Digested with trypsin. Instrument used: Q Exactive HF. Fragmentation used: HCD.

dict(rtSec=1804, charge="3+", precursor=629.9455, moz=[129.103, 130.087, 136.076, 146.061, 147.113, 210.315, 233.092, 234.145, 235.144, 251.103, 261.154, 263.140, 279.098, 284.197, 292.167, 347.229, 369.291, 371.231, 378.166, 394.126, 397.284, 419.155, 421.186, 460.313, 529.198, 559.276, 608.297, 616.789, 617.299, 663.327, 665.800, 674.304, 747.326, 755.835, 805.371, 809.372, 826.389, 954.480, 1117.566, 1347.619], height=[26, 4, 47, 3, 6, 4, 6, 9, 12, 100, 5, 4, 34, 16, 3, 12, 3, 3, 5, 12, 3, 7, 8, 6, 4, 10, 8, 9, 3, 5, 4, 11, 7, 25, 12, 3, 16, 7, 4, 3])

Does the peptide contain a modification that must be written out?
Yes - carbamidomethylation on C12.

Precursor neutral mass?
Result 1886.815 Da; calc: (m/z − 1.00728) × 3.

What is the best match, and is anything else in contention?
{"DYVYDDYKYNKC(cam)NK": "99%"}

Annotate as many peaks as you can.
* 147.113 = y1
* 261.154 = y2
* 421.186 = y3
* 663.327 = y5
* 826.389 = y6
* 954.480 = y7
* 559.276 = y8²⁺
* 616.789 = y9²⁺
* 674.304 = y10²⁺
* 755.835 = y11²⁺
* 805.371 = y12²⁺
* 279.098 = b2
* 378.166 = b3
* 129.103 = y1-H2O
* 130.087 = y1-NH3
* 747.326 = y11-NH3²⁺
* 251.103 = a2
* 235.144 = YV-CO internal
* 263.140 = YV internal
* 292.167 = YK internal
* 394.126 = YDD internal
* 136.076 = immonium Y

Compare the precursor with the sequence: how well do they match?
Against the calculated m/z of 629.9454, the error is +0.1 ppm.

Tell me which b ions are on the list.
b2 and b3.

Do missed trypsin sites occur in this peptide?
The number of missed sites is 2: after K8 and K11.